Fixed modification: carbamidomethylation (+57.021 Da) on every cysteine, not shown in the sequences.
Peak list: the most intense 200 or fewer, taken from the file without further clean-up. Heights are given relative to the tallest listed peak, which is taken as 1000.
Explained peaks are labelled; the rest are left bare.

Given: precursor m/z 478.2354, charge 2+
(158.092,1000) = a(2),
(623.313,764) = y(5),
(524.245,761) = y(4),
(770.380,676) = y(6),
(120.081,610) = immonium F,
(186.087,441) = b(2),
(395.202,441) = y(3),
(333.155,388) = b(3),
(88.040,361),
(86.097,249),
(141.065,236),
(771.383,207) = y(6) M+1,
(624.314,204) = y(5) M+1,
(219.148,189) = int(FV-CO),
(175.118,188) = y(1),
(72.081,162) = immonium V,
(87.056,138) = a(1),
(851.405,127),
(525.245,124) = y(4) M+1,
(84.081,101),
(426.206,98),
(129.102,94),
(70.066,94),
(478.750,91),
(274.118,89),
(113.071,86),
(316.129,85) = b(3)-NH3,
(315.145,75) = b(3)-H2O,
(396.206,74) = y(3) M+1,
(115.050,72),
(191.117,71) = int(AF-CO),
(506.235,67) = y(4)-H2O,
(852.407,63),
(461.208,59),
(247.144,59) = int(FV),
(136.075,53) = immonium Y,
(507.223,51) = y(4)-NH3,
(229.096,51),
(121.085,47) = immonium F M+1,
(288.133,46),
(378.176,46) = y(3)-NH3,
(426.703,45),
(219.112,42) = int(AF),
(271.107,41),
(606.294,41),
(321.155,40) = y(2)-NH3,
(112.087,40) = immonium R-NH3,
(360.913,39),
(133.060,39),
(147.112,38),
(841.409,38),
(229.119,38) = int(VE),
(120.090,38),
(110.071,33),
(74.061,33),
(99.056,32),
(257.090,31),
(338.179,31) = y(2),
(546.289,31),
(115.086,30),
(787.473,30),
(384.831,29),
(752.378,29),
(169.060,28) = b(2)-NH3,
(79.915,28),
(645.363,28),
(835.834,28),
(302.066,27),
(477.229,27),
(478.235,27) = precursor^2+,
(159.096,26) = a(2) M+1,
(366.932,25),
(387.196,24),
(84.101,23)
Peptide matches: {"NAFVEGYR": 0.99}
Modified residues: none; Elemental formula: C43H62N12O13; Theoretical neutral mass: 954.4559 Da; Precursor mass error: +0.3 ppm; Matched intensity: 73%; Cleavages seen: 6 of 7; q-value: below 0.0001; Taxon: Bacillus atrophaeus; Neutral mass: 954.456 Da

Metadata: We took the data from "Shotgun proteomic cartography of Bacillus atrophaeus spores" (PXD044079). This sample is of Bacillus atrophaeus ATCC 9372 origin. Recorded for this sample: strain: ATCC 9372; material: spores; extract: SDS-PAGE single band, trypsin digest. Cleavage enzyme: trypsin. MS instrument: Q Exactive HF.